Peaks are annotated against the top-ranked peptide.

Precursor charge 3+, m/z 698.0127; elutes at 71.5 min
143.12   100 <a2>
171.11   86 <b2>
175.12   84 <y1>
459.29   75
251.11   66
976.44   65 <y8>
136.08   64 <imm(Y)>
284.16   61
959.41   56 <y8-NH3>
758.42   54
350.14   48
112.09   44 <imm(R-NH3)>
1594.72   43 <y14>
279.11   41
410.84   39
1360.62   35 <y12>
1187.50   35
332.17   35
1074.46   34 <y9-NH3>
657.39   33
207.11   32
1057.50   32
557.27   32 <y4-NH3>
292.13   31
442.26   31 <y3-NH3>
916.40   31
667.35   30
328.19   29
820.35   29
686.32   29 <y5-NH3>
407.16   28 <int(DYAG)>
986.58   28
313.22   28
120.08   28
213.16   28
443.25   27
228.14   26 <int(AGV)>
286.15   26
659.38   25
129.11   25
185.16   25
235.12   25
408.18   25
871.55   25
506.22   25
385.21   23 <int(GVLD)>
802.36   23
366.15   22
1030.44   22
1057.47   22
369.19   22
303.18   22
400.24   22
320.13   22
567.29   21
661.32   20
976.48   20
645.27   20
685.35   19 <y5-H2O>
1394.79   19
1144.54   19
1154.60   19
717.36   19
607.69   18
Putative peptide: GLIVDYAGVLDGTDEDQRR
Confidence in the match: good
Modifications: none
Theoretical neutral mass: 2091.0233 Da
Explained intensity: 36%
Bonds covered: 5 of 18
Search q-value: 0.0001
From protein: HAD family hydrolase (Cgl0761, Q8NSB5)
Species: Corynebacterium glutamicum

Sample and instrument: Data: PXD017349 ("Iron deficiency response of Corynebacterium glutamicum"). Species of origin: Corynebacterium glutamicum ATCC 13032. Conditions of this sample: strain: ATCC 13032; genotype: wild type; material: cells; medium: glucose minimal medium; time: late exponential phase; treatment: regular iron; dose: 36 µM iron. The proteins had been digested by trypsin. Acquisition instrument: TripleTOF 6600.